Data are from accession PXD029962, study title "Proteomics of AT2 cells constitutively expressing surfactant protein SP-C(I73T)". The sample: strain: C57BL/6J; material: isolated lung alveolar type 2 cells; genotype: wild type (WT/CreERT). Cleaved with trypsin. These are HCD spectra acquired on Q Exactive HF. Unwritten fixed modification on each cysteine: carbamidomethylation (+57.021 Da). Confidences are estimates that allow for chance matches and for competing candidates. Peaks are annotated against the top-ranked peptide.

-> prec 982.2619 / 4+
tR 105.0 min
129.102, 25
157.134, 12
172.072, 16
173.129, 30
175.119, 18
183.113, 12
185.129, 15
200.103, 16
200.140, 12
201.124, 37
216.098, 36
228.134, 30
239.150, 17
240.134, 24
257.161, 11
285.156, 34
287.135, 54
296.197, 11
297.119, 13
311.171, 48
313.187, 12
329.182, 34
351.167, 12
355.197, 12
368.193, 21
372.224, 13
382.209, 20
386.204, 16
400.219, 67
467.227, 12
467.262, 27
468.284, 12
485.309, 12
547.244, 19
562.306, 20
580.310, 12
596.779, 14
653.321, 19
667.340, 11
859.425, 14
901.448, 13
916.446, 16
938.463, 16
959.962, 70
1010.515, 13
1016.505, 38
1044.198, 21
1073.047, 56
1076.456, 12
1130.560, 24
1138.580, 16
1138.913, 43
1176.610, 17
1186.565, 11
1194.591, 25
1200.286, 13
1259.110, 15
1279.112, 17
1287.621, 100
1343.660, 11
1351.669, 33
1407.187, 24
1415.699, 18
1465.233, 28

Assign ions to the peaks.
| m/z | ion |
|---|---|
| 175.119 | y1 +R |
| 562.306 | y5 |
| 467.227 | y8^2+ +NQE |
| 547.244 | y9^2+ +C |
| 596.779 | y10^2+ +V |
| 653.321 | y11^2+ +L |
| 859.425 | y15^2+ |
| 916.446 | y16^2+ +N |
| 959.962 | y17^2+ +S |
| 1016.505 | y18^2+ +I |
| 1073.047 | y19^2+ +L |
| 1130.560 | y20^2+ +D |
| 1194.591 | y21^2+ +Q |
| 1259.110 | y22^2+ +E |
| 1287.621 | y23^2+ +G |
| 1351.669 | y24^2+ +K |
| 901.448 | y24^3+ |
| 1415.699 | y25^2+ +Q |
| 1465.233 | y26^2+ +V |
| 1138.580 | y31^3+ |
| 201.124 | b2 +LS |
| 329.182 | b3 +Q |
| 400.219 | b4 +A |
| 1076.456 | y9-NH3 |
| 1279.112 | y23-NH3^2+ |
| 1407.187 | y25-NH3^2+ |
| 183.113 | b2-H2O |
| 311.171 | b3-H2O |
| 382.209 | b4-H2O |
| 667.340 | b7-NH3 |
| 173.129 | a2 |
| 372.224 | a4 |
| 157.134 | internal AL-CO |
| 172.072 | internal GN |
| 185.129 | internal AL |
| 200.103 | internal QA |
| 200.140 | internal NI-CO |
| 216.098 | internal SQ |
| 228.134 | internal NI |
| 257.161 | internal QK |
| 285.156 | internal LGN |
| 287.135 | internal SQA |
| 313.187 | internal QAL |
| 386.204 | internal GNIT |
| 1138.913 | y31^3+ M+1 |

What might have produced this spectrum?
LSQALGNITVVQKGEQDLISNGQQVLVCNQEGSSRR (confidence 99%)

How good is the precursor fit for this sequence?
The expected m/z is 982.2592, making the error +2.8 ppm.

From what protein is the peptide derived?
ATP-dependent (S)-NAD(P)H-hydrate dehydratase (Naxd, Q9CZ42), residues 230 to 265.